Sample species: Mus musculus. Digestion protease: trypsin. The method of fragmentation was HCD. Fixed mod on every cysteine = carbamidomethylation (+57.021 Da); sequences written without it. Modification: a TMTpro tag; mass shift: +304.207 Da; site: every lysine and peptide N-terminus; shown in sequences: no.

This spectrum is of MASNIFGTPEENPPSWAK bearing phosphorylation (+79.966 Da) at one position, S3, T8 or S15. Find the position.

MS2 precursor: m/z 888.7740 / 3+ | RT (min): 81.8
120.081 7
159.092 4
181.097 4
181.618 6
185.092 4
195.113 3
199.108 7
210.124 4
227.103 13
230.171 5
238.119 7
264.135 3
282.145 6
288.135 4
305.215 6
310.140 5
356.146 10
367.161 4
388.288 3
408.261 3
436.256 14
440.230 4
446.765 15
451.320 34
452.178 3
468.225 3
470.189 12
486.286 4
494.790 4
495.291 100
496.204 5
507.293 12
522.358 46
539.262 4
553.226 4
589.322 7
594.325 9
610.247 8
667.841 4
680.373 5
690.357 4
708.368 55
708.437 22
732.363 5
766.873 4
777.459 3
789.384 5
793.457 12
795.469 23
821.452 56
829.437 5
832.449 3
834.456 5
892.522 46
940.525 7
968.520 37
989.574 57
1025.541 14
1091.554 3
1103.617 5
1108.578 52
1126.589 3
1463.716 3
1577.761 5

T8 fits b4 at 708.368, b5 at 821.452 and b6 at 968.520; the alternative, S3, fails to. The modification must be on T8, not on S15, to fit y6++ at 495.291, y5 at 892.522 and y6 at 989.574. The site turns out to be T8: MASNIFGT(+79.97)PEENPPSWAK.

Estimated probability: 0.99
What each peak is:
- 120.081: F immonium
- 159.092: W immonium
- 185.092: int PS
- 195.113: int PP
- 199.108: int PE-CO
- 227.103: int PE
- 264.135: int PPS-H2O
- 282.145: int PPS
- 305.215: whole tag
- 356.146: int PEE
- 408.261: a1
- 436.256: b1
- 446.765: y5++
- 451.320: y1
- 468.225: int PPSW
- 470.189: int PEEN
- 486.286: y6-H2O++
- 495.291: y6++
- 507.293: b2
- 522.358: y2
- 539.262: int PPSWA
- 594.325: b3
- 680.373: a4
- 690.357: b4-H2O
- 708.368: b4
- 708.437: y3
- 777.459: y4-H2O
- 793.457: a5
- 795.469: y4
- 821.452: b5
- 892.522: y5
- 940.525: a6
- 968.520: b6
- 989.574: y6
- 1025.541: b7
- 1103.617: y7
- 1108.578: b8-H3PO4
- 1463.716: b11-H3PO4
- 1577.761: b12-H3PO4